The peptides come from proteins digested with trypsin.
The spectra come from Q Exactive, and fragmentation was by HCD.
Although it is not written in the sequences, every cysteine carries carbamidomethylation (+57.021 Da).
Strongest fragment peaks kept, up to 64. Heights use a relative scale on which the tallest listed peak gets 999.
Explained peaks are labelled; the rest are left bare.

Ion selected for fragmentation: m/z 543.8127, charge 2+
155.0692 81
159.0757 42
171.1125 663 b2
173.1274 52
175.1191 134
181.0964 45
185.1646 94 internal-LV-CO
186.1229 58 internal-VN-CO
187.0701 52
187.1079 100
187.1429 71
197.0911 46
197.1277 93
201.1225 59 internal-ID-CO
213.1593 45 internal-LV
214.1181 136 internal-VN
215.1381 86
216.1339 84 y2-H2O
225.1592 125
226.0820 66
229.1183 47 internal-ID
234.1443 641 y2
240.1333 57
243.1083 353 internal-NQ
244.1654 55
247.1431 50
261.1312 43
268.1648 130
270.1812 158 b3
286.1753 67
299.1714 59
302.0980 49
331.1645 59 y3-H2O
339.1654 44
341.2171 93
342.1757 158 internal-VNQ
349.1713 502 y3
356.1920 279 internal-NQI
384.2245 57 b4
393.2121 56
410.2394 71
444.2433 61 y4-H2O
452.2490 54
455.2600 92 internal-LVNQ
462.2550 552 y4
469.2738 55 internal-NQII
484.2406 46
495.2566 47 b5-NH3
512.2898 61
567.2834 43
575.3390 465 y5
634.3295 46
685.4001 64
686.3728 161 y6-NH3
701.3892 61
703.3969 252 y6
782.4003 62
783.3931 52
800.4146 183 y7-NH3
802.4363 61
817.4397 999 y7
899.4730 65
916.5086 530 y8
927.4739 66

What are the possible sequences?
GLVNQIIDSK [99%]